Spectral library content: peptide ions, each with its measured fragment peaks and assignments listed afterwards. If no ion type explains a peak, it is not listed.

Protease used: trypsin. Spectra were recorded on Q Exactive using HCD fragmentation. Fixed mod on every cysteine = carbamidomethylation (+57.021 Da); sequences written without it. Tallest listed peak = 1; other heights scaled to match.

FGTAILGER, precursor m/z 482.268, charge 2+
74.0608:0.084 (immonium T),
84.0450:0.067 (immonium E-H2O),
86.0971:0.388 (immonium L/I),
102.0554:0.019 (immonium E),
120.0810:1.000 (immonium F),
145.0971:0.035 (internal-TA-CO),
155.0816:0.159 (internal-TA-H2O),
159.0764:0.036 (internal-GT),
173.0924:0.053 (internal-TA),
175.1188:0.180 (y(1)),
177.1018:0.154 (a(2)),
205.0974:0.216 (b(2)),
212.1031:0.052 (internal-GTA-H2O),
230.1135:0.030 (internal-GTA),
288.1343:0.093 (b(3)-H2O),
306.1450:0.094 (b(3)),
359.1703:0.083 (b(4)-H2O),
361.1826:0.251 (y(3)),
371.2169:0.105 (y(7)-H2O^2),
377.1833:0.032 (b(4)),
399.7263:0.138 (y(8)-H2O^2),
472.2580:0.018 (b(5)-H2O),
473.2578:0.048 (parent-H2O^2),
474.2665:0.434 (y(4)),
587.3508:0.325 (y(5)),
658.3862:0.220 (y(6)),
759.4391:0.098 (y(7)),
798.4455:0.035 (y(8)-H2O),
816.4564:0.183 (y(8))
Est. probability: 0.99

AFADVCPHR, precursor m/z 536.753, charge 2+
110.0717:0.226 (immonium H),
112.0874:0.231 (immonium R-NH3),
120.0811:0.892 (immonium F),
158.0923:0.236 (y(1)-NH3),
175.1190:1.000 (y(1)),
191.1178:0.695 (a(2)),
219.1128:0.383 (b(2)),
409.2306:0.295 (y(3)),
427.6994:0.129 (y(7)^2),
528.2411:0.141 (parent-NH3^2),
569.2579:0.252 (y(4)),
668.3291:0.211 (y(5)),
854.3923:0.370 (y(7))
Est. probability: 0.99

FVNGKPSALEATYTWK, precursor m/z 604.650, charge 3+
129.1023:0.918 (y(1)-H2O),
136.0755:0.123 (immonium Y),
159.0914:0.075 (immonium W),
219.1491:1.000 (a(2)),
247.1439:0.233 (b(2)),
300.1658:0.096 (internal-NGK),
333.1927:0.123 (y(2)),
434.2407:0.146 (y(3)),
698.3499:0.210 (y(5)),
769.3875:0.239 (y(6)),
783.4008:0.191 (y(14)^2),
801.4215:0.111 (b(8)),
898.4282:0.227 (y(7)),
1011.5178:0.074 (y(8)),
1266.6350:0.517 (y(11))
Est. probability: 0.99

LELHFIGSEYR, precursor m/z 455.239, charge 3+
102.0553:0.249 (immonium E),
110.0716:0.849 (immonium H),
112.0873:0.140 (immonium R-NH3),
120.0810:1.000 (immonium F),
136.0756:0.272 (immonium Y),
143.1180:0.194 (internal-IG-CO),
158.0923:0.143 (y(1)-NH3),
171.1125:0.105 (internal-IG),
175.1191:0.580 (y(1)),
215.1389:0.809 (a(2)),
223.1556:0.137 (internal-LH-CO),
243.1332:0.418 (b(2)),
251.1500:0.584 (internal-LH),
257.1393:0.106 (internal-HF-CO),
285.1336:0.229 (internal-HF),
338.1820:0.639 (y(2)),
356.2180:0.199 (b(3)),
362.1831:0.218 (internal-ELH-H2O),
380.1927:0.414 (internal-ELH),
398.2195:0.221 (internal-LHF),
465.2801:0.118 (a(4)),
467.2259:0.213 (y(3)),
493.2777:0.245 (b(4)),
504.7477:0.628 (y(8)^2),
527.2611:0.104 (internal-ELHF),
561.2878:0.119 (y(9)^2),
616.8072:0.266 (y(10)-H2O^2),
625.8104:0.199 (y(10)^2),
724.3617:0.679 (y(6)),
871.4306:0.828 (y(7))
Est. probability: 0.99